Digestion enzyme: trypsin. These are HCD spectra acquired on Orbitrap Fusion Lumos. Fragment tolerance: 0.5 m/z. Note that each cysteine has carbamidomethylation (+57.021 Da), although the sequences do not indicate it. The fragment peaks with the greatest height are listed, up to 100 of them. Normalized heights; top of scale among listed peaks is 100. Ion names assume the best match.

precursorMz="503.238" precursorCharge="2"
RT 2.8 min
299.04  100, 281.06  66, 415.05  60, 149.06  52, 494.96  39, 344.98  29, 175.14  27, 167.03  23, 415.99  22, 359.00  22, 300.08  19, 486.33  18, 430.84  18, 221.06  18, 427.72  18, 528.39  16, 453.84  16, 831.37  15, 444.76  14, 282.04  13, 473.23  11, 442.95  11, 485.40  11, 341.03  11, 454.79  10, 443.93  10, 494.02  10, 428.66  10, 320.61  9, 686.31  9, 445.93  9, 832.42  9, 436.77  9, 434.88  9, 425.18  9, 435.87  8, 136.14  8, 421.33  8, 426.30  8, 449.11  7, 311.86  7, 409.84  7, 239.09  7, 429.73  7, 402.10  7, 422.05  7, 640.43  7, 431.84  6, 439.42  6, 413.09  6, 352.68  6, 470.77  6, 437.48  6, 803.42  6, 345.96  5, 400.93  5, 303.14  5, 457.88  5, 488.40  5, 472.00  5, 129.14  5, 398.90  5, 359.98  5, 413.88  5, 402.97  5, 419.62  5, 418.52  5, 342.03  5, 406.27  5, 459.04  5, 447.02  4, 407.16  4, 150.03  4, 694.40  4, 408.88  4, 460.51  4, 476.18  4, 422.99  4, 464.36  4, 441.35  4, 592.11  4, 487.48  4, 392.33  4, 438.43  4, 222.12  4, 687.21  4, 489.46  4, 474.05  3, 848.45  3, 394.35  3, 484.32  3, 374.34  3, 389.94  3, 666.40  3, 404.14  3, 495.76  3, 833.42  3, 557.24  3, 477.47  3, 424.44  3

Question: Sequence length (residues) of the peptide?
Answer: 7 residues in total.

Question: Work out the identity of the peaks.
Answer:
y(1): 175.14
b(6): 831.37
y(5): 686.31
b(6) isotope: 832.42
y(3)-H2O: 425.18
a(3): 421.33
b(3): 449.11
b(2)-NH3: 303.14
b(5): 694.40
y(5) isotope: 687.21
y(4): 557.24

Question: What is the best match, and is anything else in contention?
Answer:
1. YRENMHR, 95%

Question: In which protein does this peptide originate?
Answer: Major prion protein (PRNP, P04156), residues 150 to 156.

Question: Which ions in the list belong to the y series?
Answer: y1, y4 and y5.

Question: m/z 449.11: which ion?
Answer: m/z 449.11 is assigned as b(3), that is, the first 3 residues (YRE), charge 1+.